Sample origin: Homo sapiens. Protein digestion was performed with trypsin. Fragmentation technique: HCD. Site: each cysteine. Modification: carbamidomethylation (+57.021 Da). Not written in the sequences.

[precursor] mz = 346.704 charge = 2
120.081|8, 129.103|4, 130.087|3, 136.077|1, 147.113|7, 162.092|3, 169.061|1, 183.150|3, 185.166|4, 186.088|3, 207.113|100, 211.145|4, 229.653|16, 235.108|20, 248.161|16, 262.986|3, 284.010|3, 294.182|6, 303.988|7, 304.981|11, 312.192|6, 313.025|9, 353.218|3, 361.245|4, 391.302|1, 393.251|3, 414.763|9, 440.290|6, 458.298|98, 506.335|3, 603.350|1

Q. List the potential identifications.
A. SFPLTK [0.90]

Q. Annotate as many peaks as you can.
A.
207.113 → a2
458.298 → y4
235.108 → b2
248.161 → y2
229.653 → y4++
120.081 → imm(F)
147.113 → y1
312.192 → int PLT
294.182 → y5-H2O++
440.290 → y4-H2O
211.145 → int PL
361.245 → y3
129.103 → y1-H2O
183.150 → int PL-CO
130.087 → y1-NH3